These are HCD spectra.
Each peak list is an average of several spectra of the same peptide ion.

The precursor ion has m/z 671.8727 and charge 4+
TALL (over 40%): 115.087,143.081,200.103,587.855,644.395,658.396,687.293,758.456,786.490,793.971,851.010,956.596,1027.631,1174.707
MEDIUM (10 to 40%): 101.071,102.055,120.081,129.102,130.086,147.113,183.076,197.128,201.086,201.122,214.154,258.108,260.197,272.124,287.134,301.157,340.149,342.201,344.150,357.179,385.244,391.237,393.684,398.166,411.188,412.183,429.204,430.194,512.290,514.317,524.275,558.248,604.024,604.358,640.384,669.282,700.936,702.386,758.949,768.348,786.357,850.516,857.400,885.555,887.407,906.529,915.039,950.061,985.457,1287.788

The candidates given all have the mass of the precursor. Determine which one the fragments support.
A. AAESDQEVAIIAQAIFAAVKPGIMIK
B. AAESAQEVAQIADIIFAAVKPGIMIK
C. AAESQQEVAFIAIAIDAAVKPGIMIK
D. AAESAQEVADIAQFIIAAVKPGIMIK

Answer: B (AAESAQEVAQIADIIFAAVKPGIMIK). Matched b and y ions per candidate: 15 for A, 26 for B, 11 for C and 18 for D.

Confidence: very high
Interpreted peaks: imm Q 101.071, imm E 102.055, a2 115.087, imm F 120.081, y1-H2O 129.102, y1-NH3 130.086, b2 143.081, y1 147.113, internal AE-H2O 183.076, internal AQ 200.103, internal AE 201.086, internal QE 258.108, y2 260.197, b3 272.124, internal SAQ 287.134, internal DII 342.201, internal QEV 357.179, y3 391.237, b5-H2O 412.183, b5 430.194, internal PGIMI 512.290, y10++ 514.317, b6 558.248, y11++ 587.855, y12++ 644.395, y6 658.396, b7-H2O 669.282, b7 687.293, y13++ 700.936, y14++ 758.456, y14++ 13C 758.949, b8-H2O 768.348, b8 786.357, y7 786.490, y15++ 793.971, y16++ 850.516, y16++ 13C 851.010, b9 857.400, y8 885.555, y18++ 950.061, y9 956.596, b10 985.457, y10 1027.631, y11 1174.707, y12 1287.788